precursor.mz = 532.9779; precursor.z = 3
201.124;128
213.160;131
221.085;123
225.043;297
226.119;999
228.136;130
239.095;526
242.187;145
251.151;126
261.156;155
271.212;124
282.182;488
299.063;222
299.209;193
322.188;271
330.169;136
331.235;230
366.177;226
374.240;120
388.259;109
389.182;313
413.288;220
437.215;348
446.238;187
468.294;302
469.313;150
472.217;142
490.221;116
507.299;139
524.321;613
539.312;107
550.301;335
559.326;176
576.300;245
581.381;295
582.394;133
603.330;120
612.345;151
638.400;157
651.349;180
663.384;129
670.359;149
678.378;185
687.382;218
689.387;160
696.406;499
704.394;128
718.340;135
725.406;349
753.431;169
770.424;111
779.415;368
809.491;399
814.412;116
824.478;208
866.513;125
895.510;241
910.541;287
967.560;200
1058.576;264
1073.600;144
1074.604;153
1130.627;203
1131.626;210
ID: [Carbamidomethyl]-KLPQYTLDLHAIK
Certainty: toss-up, 50%
Other candidates: K[Carbamidomethyl]LPQYTLDLHAIK (long shot, 20%)
What each peak is, assuming the first:
  331.235 y3
  468.294 y4
  581.381 y5
  696.406 y6
  809.491 y7
  910.541 y8
  1073.600 y9
  299.209 b2
  524.321 b4
  687.382 b5
  242.187 y2-H2O
  282.182 b2-NH3
  507.299 b4-NH3
  670.359 b5-NH3
  770.424 b6-H2O
  271.212 a2
  322.188 LHA internal
  330.169 TLD internal
  366.177 DLH internal
  389.182 PQY internal
  437.215 DLHA internal
  718.340 PQYTLD internal
  1074.604 y9 isotope

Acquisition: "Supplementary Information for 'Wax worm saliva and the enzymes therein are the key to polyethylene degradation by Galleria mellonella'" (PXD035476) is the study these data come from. Sample from Galleria mellonella. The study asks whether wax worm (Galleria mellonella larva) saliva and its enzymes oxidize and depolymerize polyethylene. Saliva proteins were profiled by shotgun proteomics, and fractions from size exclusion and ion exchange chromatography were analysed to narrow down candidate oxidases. Saliva diluted in Tris-Cl/NaCl/DTT/glycerol buffer; tryptic peptides separated on Easy-nLC 1000 with PepMap C18 (15 cm), 60 min gradient; Q Exactive HF, data-dependent top-15 HCD, positive mode; Sequest/Proteome Discoverer search. Conditions of this sample: material: saliva; time: larva; medium: beeswax. Protease used: trypsin. Spectrometer: Q Exactive HF.